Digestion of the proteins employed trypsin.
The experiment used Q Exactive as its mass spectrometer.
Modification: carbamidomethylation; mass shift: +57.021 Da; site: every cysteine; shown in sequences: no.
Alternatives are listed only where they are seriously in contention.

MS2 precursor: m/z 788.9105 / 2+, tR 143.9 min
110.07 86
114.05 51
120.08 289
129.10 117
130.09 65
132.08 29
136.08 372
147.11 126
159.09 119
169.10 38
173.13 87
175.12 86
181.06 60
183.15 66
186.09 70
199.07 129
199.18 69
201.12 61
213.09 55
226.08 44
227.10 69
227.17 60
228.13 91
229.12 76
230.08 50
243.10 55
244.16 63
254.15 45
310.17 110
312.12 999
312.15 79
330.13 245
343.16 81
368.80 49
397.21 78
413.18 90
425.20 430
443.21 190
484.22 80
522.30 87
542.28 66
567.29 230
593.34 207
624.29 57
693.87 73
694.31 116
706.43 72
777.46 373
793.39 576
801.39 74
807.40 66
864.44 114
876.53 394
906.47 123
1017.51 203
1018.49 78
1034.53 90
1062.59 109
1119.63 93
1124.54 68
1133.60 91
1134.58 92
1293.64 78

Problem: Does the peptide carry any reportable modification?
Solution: No, there is none to report.

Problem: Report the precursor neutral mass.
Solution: The calculation (m/z − 1.00728) × 2 returns 1575.806 Da.

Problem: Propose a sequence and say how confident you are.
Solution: LDNDGWVALAVFTR
Posterior probability: 99%
Other candidates: nothing close

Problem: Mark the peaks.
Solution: Imm-F = 120.08, Imm-W = 159.09, y1 = 175.12, a2 = 201.12, b2 = 229.12, b3 = 343.16, y4 = 522.30, y5 = 593.34, y6 = 706.43, y7 = 777.46, y8 = 876.53, y9 = 1062.59, y10 = 1119.63

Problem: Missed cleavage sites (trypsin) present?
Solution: The peptide contains none.

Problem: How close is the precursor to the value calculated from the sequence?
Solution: +1.2 ppm, based on a calculated m/z of 788.9095.

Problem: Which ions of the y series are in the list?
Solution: y1, y4, y5, y6, y7, y8, y9 and y10.